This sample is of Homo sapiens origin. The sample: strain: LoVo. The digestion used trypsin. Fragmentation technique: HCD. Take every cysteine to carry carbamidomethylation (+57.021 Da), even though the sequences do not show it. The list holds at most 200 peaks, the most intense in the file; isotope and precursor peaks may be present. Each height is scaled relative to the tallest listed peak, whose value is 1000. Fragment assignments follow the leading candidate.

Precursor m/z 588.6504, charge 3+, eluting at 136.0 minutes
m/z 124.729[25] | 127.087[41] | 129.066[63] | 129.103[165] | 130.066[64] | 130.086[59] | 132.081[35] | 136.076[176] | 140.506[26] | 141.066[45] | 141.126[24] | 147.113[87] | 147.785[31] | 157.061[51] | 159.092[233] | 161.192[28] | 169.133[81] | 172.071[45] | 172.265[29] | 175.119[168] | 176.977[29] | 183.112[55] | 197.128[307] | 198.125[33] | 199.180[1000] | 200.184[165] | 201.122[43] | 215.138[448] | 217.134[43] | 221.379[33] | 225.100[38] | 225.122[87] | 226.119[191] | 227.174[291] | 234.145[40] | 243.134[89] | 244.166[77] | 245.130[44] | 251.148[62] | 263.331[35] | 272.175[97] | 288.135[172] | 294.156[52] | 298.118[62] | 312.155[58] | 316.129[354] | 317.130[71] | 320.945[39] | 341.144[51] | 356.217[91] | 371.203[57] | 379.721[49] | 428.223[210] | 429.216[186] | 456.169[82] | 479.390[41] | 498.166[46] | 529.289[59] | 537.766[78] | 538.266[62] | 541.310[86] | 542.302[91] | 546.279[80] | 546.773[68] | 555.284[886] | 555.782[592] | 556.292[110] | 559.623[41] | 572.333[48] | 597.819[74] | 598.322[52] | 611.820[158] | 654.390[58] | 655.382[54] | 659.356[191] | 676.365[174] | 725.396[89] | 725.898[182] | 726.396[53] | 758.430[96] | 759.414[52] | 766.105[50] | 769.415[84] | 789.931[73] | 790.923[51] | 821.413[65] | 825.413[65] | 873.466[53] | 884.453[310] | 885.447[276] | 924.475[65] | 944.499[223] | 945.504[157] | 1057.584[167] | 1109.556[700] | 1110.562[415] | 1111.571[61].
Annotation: 129.103 = y(1)-18 | 130.086 = y(1)-17 | 147.113 = y(1) | 159.092 = imm W | 198.125 = internal PQ-28 | 199.180 = a(2) | 200.184 = a(2) isotope | 215.138 = internal IE-28 | 225.100 = internal HS | 225.122 = internal IE-18 | 226.119 = internal PQ | 227.174 = b(2) | 234.145 = y(2) | 243.134 = internal IE | 288.135 = internal EW-28 | 298.118 = internal EW-18 | 316.129 = internal EW | 317.130 = internal EW isotope | 341.144 = internal PQN[Deamidated] | 356.217 = b(3) | 371.203 = y(3) | 428.223 = y(4) | 456.169 = internal PQN[Deamidated]D | 541.310 = y(5) | 542.302 = b(4) | 546.279 = y(10)-18^2 | 546.773 = y(10)-17^2 | 555.284 = y(10)^2 | 555.782 = y(10)^2 isotope | 611.820 = y(11)^2 | 654.390 = y(6) | 655.382 = b(5) | 769.415 = y(7) | 884.453 = y(8) | 1109.556 = y(10) | 1110.562 = y(10) isotope | 1111.571 = y(10) 2nd isotope
First choice: LIEWLPQN[Deamidated]DLLGHSK
Reliability: good
Molecular formula: C81H126N20O24; Calculated mass: 1762.9254 Da; Precursor error: +2.3 ppm; Matched intensity: 61%; Backbone bonds with an ion: 12 of 14; Residues whose order the peaks leave open: P6-Q7